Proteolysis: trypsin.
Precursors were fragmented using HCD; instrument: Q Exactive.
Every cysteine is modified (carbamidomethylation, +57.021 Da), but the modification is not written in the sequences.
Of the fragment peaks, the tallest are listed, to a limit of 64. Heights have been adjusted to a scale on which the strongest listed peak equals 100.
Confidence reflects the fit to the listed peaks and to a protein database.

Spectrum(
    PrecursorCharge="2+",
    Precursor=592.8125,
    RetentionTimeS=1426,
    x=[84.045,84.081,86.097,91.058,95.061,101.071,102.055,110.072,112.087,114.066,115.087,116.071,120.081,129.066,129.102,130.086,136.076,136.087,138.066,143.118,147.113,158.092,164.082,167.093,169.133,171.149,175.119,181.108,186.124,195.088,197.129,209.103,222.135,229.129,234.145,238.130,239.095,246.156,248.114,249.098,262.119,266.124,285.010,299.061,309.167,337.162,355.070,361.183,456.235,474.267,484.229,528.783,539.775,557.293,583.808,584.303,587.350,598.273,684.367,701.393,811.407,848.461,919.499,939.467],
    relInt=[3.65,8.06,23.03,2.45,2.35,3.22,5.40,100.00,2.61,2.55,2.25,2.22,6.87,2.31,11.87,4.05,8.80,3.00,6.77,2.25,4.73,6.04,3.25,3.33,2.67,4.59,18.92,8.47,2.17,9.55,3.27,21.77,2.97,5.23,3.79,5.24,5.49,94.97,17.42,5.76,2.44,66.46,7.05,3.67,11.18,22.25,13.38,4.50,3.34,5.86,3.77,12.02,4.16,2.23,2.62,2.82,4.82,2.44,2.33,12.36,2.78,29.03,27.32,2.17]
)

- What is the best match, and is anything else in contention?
  1) AGHAFNLLDAR | 0.99

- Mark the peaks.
  immonium L/I	86.097
a2	101.071
immonium H	110.072
immonium R-NH3	112.087
immonium F	120.081
b2	129.066
y1-NH3	158.092
int(GH-CO)	167.093
y1	175.119
int(HA-CO)	181.108
int(GH)	195.088
int(HA)	209.103
y2-NH3	229.129
a3	238.130
y2	246.156
b3-H2O	248.114
int(FN)	262.119
b3	266.124
a4	309.167
b4	337.162
y3	361.183
a5	456.235
y4	474.267
b5	484.229
y9²⁺	528.783
y10²⁺	557.293
parent-H2O²⁺	583.808
parent-NH3²⁺	584.303
y5	587.350
b6	598.273
y6-NH3	684.367
y6	701.393
y7	848.461
y8	919.499
b9	939.467

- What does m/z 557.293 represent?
  Identity of m/z 557.293: y10²⁺ - the last 10 residues (GHAFNLLDAR), charge 2+.

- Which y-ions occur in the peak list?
  y1, y2, y3, y4, y5, y6, y7, y8, y9 and y10.

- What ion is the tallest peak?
  m/z 110.072 is labelled immonium H, which refers to the immonium ion of histidine.

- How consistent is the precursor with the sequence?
  Calculated m/z 592.8122 implies an error of +0.5 ppm.